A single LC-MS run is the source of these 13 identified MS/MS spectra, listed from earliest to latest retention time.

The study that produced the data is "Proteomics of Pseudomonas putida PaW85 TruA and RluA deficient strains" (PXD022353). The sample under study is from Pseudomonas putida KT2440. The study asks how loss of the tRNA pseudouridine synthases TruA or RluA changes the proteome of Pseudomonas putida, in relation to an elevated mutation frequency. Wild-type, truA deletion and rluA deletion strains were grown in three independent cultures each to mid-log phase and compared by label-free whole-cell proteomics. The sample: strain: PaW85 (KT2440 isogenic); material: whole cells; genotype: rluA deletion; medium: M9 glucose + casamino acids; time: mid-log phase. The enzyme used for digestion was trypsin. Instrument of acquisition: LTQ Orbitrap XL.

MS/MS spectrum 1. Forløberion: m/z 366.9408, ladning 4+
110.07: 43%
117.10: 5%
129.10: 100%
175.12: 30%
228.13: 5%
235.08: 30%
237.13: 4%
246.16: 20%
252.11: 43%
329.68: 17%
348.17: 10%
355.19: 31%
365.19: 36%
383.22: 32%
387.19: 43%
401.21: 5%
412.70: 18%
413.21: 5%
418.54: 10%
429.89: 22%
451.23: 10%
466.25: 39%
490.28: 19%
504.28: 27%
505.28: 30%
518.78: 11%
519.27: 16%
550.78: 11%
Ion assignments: 110.07 (imm H) | 387.19 (y6++) | 466.25 (y4-CH4SO+) | 365.19 (b3+) | 383.22 (y3+) | 355.19 (y6-CH4SO++) | 175.12 (y1+) | 246.16 (y2+) | 329.68 (y5++) | 518.78 (y9-CH4SO++) | 550.78 (y9++) | 451.23 (y11+++) | 348.17 (b3-NH3+) | 413.21 (y10+++) | 228.13 (b2+)
First choice: LNHLVDDKM[+15.9949]HAR (prob. 99%)
Calculated monoisotopic mass: 1463.7303 Da
Share of listed intensity explained: 51%
Source protein: DNA-directed RNA polymerase subunit beta (rpoB, Q88QP2)
Protein positions: 1250-1261
Taxon: Pseudomonas putida
Order taken from the database: L4-D6, K8-M9

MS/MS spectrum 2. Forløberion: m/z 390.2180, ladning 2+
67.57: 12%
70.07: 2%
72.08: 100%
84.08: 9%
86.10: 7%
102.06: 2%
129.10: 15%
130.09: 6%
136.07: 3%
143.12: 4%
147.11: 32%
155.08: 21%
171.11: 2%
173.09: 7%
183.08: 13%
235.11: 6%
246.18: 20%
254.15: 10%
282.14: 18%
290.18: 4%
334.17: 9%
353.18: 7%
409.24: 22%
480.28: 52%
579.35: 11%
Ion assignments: 72.08 (imm V) | 480.28 (y4+) | 147.11 (y1+) | 409.24 (y3+) | 246.18 (y2+) | 282.14 (b3-H2O+) | 129.10 (y1-H2O+) | 183.08 (b2-H2O+) | 579.35 (y5+) | 334.17 (internal VAY) | 84.08 (imm K-NH3) | 173.09 (a2+) | 353.18 (b4-H2O+) | 130.09 (y1-NH3+) | 235.11 (internal AY) | 143.12 (internal AV-CO) | 290.18 (y5++) | 136.07 (imm Y) | 102.06 (a1+) | 171.11 (internal AV)
First choice: EAVAYVK (prob. 99%)
Calculated monoisotopic mass: 778.4225 Da
Share of listed intensity explained: 87%
Source protein: Aspartyl/glutamyl-tRNA(Asn/Gln) amidotransferase subunit B (gatB, Q88PC0)
Protein positions: 165-171
Taxon: Pseudomonas putida
Order taken from the database: E1-A2

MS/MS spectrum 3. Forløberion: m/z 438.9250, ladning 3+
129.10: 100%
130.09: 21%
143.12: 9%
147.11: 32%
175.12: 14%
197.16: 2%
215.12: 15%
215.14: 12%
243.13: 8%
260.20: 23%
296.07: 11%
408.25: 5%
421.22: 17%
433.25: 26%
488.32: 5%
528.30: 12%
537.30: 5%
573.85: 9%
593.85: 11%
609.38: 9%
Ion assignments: 129.10 (y1-H2O+) | 147.11 (y1+) | 433.25 (prec-NH3+++) | 260.20 (y2+) | 130.09 (y1-NH3+) | 408.25 (y8++) | 537.30 (y10++)
First choice: KLEEAGAKVELK (prob. 90%)
Calculated monoisotopic mass: 1313.7555 Da
Share of listed intensity explained: 62%
Source protein: Large ribosomal subunit protein bL12 (rplL, P0A157)
Protein positions: 110-121
Taxon: Pseudomonas putida
Order taken from the database: K1-L2, A5-E10

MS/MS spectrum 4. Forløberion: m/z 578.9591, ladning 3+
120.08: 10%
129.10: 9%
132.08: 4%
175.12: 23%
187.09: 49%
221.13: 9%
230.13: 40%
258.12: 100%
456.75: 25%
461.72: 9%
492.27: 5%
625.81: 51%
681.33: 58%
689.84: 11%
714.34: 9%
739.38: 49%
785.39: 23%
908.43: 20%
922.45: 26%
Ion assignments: 258.12 (b2+) | 681.33 (y13-NH3++) | 625.81 (y12++) | 739.38 (y14++) | 230.13 (a2+) | 922.45 (y8+) | 785.39 (y7+) | 175.12 (y1+) | 689.84 (y13++) | 461.72 (y8++)
First choice: AWVQGTAVHAHVSTDR (prob. 90%)
Calculated monoisotopic mass: 1733.8598 Da
Share of listed intensity explained: 74%
Source protein: Transposase (PP_1865, Q877V8)
Protein positions: 408-423
Taxon: Pseudomonas putida
Order taken from the database: A1-W2, G5-V8, A10-D15

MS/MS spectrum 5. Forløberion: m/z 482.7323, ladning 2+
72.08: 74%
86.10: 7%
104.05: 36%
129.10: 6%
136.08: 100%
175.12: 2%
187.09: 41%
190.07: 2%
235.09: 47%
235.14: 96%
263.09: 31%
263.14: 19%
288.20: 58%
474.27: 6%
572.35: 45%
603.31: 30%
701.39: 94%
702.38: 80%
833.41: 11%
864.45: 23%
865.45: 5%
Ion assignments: 702.38 (y6+) | 72.08 (imm V) | 288.20 (y2+) | 235.09 (a2+) | 104.05 (imm M) | 263.09 (b2+) | 603.31 (y5+) | 833.41 (y7+) | 86.10 (imm L/I) | 474.27 (y4+) | 175.12 (y1+)
First choice: MMVEADLR (prob. 99%)
Calculated monoisotopic mass: 963.4518 Da
Share of listed intensity explained: 47%
Source protein: GDP-mannose 4,6-dehydratase (gmd, Q88LX8)
Protein positions: 340-347
Taxon: Pseudomonas putida
Order taken from the database: A5-D6

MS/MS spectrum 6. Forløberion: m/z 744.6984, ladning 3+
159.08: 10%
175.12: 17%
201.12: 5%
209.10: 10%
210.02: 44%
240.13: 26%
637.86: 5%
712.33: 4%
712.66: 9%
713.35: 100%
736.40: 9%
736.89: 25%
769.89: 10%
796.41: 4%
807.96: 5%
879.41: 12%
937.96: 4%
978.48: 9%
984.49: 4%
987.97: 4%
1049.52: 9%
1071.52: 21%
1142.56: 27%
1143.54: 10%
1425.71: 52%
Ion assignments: 713.35 (y14++) | 1425.71 (y14+) | 1142.56 (y11+) | 240.13 (b3-H2O+) | 1071.52 (y10+) | 175.12 (y1+) | 159.08 (b2+) | 769.89 (y15++) | 209.10 (internal HA) | 201.12 (internal VT) | 987.97 (y19++) | 796.41 (y7+) | 984.49 (y9+)
First choice: ASVTGDYLPSVASSTGEQHAVR (prob. 90%)
Calculated monoisotopic mass: 2231.0818 Da
Share of listed intensity explained: 67%
Source protein: Aminotransferase (PP_3361, Q88HJ5)
Protein positions: 89-110
Taxon: Pseudomonas putida
Order taken from the database: A1-S2, T4-Y7, P9-V11, S14-T15, G16-V21

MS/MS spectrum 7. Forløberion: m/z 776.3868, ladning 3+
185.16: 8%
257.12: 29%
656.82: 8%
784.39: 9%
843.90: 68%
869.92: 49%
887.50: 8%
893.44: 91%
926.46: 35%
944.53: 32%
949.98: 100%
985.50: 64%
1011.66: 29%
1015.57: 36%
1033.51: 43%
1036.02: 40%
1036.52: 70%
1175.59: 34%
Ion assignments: 949.98 (y18++) | 893.44 (y17++) | 1036.52 (y20++ M+1) | 843.90 (y16++) | 985.50 (y19++) | 1036.02 (y20++) | 1015.57 (y10+) | 1175.59 (y11+) | 944.53 (y9+) | 257.12 (b3+) | 784.39 (y15-H2O++) | 887.50 (y8+) | 656.82 (y12++)
First choice: AGQTALVTDASHC[+57.0215]AGPAFVQLGR (prob. 90%)
Calculated monoisotopic mass: 2326.1488 Da
Share of listed intensity explained: 78%
Source protein: Alcohol dehydrogenase, zinc-containing (PP_2827, Q88J22)
Protein positions: 145-167
Taxon: Pseudomonas putida
Order taken from the database: A1-Q3, T8-S11, P16-R23

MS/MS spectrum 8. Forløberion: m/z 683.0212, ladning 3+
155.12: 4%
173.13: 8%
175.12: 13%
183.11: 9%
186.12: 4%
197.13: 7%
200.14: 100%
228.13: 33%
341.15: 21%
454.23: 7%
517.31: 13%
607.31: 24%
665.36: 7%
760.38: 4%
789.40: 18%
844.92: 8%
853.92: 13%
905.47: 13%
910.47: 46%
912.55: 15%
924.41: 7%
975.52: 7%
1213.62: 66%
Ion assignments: 200.14 (a2+) | 1213.62 (y13+) | 910.47 (y19++) | 228.13 (b2+) | 607.31 (y13++) | 341.15 (internal PAGD) | 789.40 (y17++) | 853.92 (y18++) | 175.12 (y1+) | 517.31 (y5+) | 844.92 (y18-H2O++)
First choice: NILEGLGHPAGDDAAVAASLR (prob. 90%)
Calculated monoisotopic mass: 2046.0494 Da
Share of listed intensity explained: 80%
Source protein: 4-alpha-glucanotransferase (malQ, Q88FN7)
Protein positions: 36-56
Taxon: Pseudomonas putida
Order taken from the database: N1-I2, G5-H8, P9-V16, A17-L20

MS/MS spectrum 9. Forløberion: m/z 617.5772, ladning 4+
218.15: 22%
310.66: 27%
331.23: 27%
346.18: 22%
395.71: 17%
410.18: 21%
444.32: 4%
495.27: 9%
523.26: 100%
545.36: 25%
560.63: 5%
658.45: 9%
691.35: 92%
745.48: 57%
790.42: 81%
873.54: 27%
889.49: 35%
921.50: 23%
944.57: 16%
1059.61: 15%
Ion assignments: 523.26 (b5+) | 691.35 (b7+) | 790.42 (b8+) | 745.48 (y7+) | 889.49 (b9+) | 310.66 (b6++) | 331.23 (y3+) | 873.54 (y8+) | 545.36 (y5+) | 346.18 (b7++) | 218.15 (y2+) | 410.18 (b4+) | 395.71 (b8++) | 944.57 (y9+) | 1059.61 (y10+) | 658.45 (y6+) | 495.27 (a5+) | 444.32 (y4+)
First choice: HSANIPAVVYGGNQDAQSLTILAK (prob. 99%)
Calculated monoisotopic mass: 2466.2867 Da
Share of listed intensity explained: 96%
Source protein: Large ribosomal subunit protein bL25 (rplY, Q88PX7)
Protein positions: 24-47
Taxon: Pseudomonas putida
Order taken from the database: H1-N4, Y10-Q14, A23-K24

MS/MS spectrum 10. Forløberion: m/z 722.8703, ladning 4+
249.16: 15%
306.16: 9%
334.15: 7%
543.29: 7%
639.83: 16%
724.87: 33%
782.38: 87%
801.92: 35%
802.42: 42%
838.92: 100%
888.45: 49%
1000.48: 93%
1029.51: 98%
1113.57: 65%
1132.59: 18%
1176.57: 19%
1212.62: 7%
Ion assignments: 838.92 (y14++) | 1029.51 (y8+) | 1000.48 (b11+) | 782.38 (y13++) | 1113.57 (b12+) | 888.45 (y15++) | 724.87 (y12++) | 1176.57 (y9+) | 249.16 (a2+) | 1212.62 (b13+)
First choice: YIGGHGTSIGGIVIDSGKFPWAENKER (prob. 90%)
Calculated monoisotopic mass: 2887.4617 Da
Share of listed intensity explained: 81%
Source protein: O-acetylhomoserine (Thiol)-lyase (PP_2528, Q88JW9)
Protein positions: 205-231
Taxon: Pseudomonas putida
Order taken from the database: Y1-G11, S16-K18, P20-R27

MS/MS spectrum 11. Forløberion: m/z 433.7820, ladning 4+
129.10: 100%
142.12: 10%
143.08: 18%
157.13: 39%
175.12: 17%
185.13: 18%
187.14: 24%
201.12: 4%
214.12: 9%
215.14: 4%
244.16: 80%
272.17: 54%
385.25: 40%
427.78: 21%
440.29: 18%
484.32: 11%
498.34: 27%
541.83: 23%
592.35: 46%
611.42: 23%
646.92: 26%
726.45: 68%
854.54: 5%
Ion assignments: 129.10 (y1-H2O+) | 244.16 (y2+) | 157.13 (a2+) | 646.92 (b13++) | 440.29 (b5+) | 185.13 (b2+) | 214.12 (internal AAA)
First choice: IAAAIALKDLAKLPVPK (prob. 90%)
Calculated monoisotopic mass: 1731.1022 Da
Share of listed intensity explained: 42%
Source protein: NADP-dependent malic enzyme (maeB, Q88CU5)
Protein positions: 342-358
Taxon: Pseudomonas putida
Order taken from the database: I1-A2, A3-I5, A6-L13, P14-V15, P16-K17

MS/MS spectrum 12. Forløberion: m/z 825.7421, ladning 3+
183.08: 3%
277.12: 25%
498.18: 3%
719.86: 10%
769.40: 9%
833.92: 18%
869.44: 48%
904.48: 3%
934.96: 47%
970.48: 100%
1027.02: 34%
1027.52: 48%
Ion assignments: 970.48 (b18++) | 869.44 (b16++) | 1027.52 (b19++ M+1) | 934.96 (b17++) | 1027.02 (b19++) | 277.12 (internal FE) | 833.92 (b15++) | 719.86 (b13++) | 769.40 (b14++)
First choice: RAGILDMFPQTAHVEAMALFEAG (prob. 90%)
Calculated monoisotopic mass: 2474.2086 Da
Share of listed intensity explained: 98%
Source protein: 23S rRNA (uracil(1939)-C(5))-methyltransferase RlmD (rlmD, Q88MB9)
Protein positions: 430-452
Taxon: Pseudomonas putida
Order taken from the database: R1-H13, F20-G23

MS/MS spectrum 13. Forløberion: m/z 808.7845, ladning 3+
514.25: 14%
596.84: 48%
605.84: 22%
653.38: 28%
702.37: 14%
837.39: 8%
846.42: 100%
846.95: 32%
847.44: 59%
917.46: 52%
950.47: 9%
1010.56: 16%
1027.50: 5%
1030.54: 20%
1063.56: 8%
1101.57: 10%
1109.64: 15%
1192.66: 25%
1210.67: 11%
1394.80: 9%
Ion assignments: 846.42 (y8+) | 917.46 (y9+) | 596.84 (b12-H2O++) | 653.38 (b13-H2O++) | 1192.66 (b12-H2O+) | 605.84 (b12++) | 1030.54 (y10+) | 1010.56 (b10+) | 1109.64 (b11+) | 1210.67 (b12+) | 1394.80 (b14+)
First choice: AVIDGLRADVVTLALAGDIDEVAK (prob. 90%)
Calculated monoisotopic mass: 2423.3272 Da
Share of listed intensity explained: 69%
Source protein: Sulfate ABC transporter (sbp-II, Q88CK9)
Protein positions: 81-104
Taxon: Pseudomonas putida
Order taken from the database: A1-V10, L13-A14, G17-K24